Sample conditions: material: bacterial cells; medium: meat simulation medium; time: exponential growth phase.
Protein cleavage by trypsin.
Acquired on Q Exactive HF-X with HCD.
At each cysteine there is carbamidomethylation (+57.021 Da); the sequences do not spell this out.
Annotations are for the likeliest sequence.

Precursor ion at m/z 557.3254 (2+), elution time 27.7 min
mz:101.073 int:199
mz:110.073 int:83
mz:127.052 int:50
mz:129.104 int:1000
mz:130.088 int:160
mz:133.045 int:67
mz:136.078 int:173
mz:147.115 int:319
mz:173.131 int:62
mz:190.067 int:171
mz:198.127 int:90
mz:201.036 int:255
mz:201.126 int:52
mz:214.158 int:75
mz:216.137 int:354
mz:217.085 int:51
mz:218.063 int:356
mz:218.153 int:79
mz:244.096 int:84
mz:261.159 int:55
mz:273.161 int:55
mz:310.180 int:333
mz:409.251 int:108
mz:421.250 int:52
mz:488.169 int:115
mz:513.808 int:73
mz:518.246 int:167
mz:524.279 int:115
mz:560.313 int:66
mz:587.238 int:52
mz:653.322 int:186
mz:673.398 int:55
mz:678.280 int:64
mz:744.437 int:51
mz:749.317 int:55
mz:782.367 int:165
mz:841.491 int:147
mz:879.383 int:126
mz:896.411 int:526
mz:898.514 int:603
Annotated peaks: 147.115 = y1+; 218.153 = y2+; 560.313 = y5+; 673.398 = y6+; 744.437 = y7+; 841.491 = y8+; 421.250 = y8++; 898.514 = y9+; 513.808 = y10++; 216.137 = b2+; 273.161 = b3+; 129.104 = y1-H2O+; 130.088 = y1-NH3+; 201.126 = y2-NH3+; 198.127 = b2-H2O+
Leading candidate: SKGPAINEVAK
Confidence in the match: 0.99
Modified residues: none; Theoretical neutral mass: 1112.6190 Da; Matched intensity: 46%; Backbone bonds with an ion: 8 of 10; Measured neutral mass: 1112.636 Da; Order not fixed by the main ion series: N7-V9
Probably mixed in: GCNEEDVYK [z=2] - 218.063 = b2+; 310.180 = y2+; 409.251 = y3+; 524.279 = y4+; 653.322 = y5+; 782.367 = y6+; 896.411 = y7+